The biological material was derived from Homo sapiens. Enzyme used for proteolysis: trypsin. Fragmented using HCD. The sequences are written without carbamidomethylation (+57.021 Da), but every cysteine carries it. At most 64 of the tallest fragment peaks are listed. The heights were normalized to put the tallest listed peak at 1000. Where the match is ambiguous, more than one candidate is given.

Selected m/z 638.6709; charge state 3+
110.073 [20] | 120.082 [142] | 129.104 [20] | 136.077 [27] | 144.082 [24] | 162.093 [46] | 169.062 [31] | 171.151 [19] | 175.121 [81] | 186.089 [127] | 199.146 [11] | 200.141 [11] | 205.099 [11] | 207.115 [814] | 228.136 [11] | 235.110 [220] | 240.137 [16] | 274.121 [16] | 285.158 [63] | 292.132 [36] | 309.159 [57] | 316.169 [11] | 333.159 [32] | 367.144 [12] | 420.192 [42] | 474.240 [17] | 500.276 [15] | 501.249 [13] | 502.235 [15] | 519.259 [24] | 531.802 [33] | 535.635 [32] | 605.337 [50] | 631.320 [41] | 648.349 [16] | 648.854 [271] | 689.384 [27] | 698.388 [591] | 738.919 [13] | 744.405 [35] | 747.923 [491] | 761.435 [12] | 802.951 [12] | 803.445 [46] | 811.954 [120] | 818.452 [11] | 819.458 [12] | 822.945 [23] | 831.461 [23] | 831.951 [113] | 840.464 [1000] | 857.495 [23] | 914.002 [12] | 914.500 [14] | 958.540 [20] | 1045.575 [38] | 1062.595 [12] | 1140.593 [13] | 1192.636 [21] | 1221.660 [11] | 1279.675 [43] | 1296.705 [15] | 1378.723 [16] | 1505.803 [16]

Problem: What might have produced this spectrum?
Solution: {"SFGQVVSFSTLIMWRR": "90%"}

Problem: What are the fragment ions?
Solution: y14^2 840.464; a2 207.115; y11^2 698.388; y12^2 747.923; y10^2 648.854; b2 235.110; immonium F 120.082; internal-GQ 186.089; y13^2 811.954; y14-NH3^2 831.951; y1 175.121; internal-GQV 285.158; y9^2 605.337; y13-NH3^2 803.445; y10-NH3 1279.675; b4 420.192; y4-NH3 631.320; y8-NH3 1045.575; b3 292.132; y5-NH3 744.405; y8^2 531.802; internal-FGQ 333.159; y11-H2O^2 689.384; b5 519.259; y6-NH3 857.495; y14-H2O^2 831.461; y9-NH3 1192.636; y7-NH3 958.540; internal-VV-CO 171.151; b3-H2O 274.121; y4 648.349; y10 1296.705; b5-NH3 502.235; y3-NH3 500.276; y15^2 isotope 914.500; y12-H2O^2 738.919; b5-H2O 501.249; y5 761.435; y13-H2O^2 802.951; y8 1062.595; y15^2 914.002; internal-VV 199.146; internal-QV 228.136; internal-QV-CO 200.141; internal-FG 205.099

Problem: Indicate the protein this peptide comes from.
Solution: Testis-specific Y-encoded-like protein 6 (TSPYL6, Q8N831), residues 317 to 332.